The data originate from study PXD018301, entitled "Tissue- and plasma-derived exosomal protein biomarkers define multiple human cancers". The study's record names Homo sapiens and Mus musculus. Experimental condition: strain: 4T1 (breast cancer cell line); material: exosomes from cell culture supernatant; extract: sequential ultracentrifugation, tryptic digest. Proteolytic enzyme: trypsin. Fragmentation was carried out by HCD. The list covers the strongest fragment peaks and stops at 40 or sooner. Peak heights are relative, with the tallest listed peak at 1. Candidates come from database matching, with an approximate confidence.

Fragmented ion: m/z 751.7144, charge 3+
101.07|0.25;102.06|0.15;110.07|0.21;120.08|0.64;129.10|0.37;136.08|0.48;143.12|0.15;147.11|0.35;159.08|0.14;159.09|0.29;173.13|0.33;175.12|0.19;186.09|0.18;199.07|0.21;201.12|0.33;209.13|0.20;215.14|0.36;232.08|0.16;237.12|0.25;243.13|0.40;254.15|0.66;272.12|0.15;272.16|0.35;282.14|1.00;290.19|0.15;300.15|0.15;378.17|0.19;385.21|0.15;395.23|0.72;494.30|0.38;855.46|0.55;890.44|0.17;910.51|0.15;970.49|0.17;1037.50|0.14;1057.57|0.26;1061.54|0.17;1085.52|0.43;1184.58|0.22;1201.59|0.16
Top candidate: E(+57.02)ILVGDVGQTVDDPYTTFVK
ID confidence: speculative
What each peak is:
282.14 → b2-H2O
395.23 → b3-H2O
120.08 → Imm-F
855.46 → y7
136.08 → Imm-Y
1085.52 → y9
494.30 → y4
129.10 → y1-H2O
147.11 → y1
272.16 → a2
173.13 → int TV-CO
201.12 → int TV
101.07 → Imm-Q
1184.58 → y10
186.09 → int GQ
970.49 → y8
272.12 → int VGD
385.21 → int LVGD
300.15 → b2
159.08 → a1